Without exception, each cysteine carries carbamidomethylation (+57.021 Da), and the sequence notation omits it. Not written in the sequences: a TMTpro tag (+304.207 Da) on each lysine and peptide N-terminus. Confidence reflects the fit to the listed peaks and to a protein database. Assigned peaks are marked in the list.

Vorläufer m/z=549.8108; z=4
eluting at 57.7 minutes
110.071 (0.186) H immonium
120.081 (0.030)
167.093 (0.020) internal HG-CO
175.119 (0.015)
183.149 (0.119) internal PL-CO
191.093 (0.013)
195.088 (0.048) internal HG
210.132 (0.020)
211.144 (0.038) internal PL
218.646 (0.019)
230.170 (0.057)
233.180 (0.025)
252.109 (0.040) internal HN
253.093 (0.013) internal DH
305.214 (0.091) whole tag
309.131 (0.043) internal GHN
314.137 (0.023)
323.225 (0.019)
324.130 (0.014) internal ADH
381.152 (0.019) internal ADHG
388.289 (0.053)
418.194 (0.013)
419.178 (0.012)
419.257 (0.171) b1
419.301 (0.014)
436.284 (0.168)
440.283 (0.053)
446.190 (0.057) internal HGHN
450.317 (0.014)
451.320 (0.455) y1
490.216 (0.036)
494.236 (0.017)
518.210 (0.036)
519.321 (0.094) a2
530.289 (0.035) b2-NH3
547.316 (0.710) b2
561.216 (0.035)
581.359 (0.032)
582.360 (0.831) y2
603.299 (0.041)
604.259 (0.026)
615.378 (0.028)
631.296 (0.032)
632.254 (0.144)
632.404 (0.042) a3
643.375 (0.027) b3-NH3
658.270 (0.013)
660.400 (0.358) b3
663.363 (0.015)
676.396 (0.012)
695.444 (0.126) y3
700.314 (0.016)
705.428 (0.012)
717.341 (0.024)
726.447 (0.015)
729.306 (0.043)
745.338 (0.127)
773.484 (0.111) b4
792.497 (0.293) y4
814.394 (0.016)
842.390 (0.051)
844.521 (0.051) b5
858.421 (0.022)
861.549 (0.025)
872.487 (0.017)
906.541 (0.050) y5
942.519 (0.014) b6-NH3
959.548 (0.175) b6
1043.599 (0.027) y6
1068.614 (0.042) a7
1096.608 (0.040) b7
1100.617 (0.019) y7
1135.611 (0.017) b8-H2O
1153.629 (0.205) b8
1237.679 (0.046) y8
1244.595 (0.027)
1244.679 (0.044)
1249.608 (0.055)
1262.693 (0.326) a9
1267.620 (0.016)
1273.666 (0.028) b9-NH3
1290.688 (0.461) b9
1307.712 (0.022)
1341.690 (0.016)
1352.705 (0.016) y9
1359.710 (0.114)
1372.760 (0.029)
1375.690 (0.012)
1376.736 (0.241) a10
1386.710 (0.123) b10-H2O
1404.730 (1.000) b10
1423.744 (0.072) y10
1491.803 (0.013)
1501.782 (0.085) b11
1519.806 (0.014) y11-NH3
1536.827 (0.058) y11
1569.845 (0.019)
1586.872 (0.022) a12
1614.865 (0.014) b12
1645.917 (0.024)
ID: NQLLADHGHNPLMK
Posterior probability: 99%
Alternatives: none
Mods: only the fixed ones; Molecular formula: C84[13C]14H160N24[15N]4O26S; Calculated monoisotopic mass: 2195.2130 Da; Precursor mass error: +0.5 ppm; Matched intensity: 80%; Backbone bonds with an ion: 13 of 13; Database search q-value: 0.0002; Protein match: Dedicator of cytokinesis 9 (Dock9, F1LSM8); Taxon: Rattus norvegicus; Neutral mass: 2195.214 Da; Residues whose order the peaks leave open: none

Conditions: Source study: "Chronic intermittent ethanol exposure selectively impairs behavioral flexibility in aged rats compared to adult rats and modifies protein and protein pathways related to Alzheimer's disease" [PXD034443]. The sample was obtained from Rattus norvegicus. Experimental condition: material: hippocampus; time: young adult (8 weeks old at start); tmt mix: ethanol gavage and water gavage rats; fraction: 8. Digestion: trypsin. Tandem mass spectra were obtained on Q Exactive HF.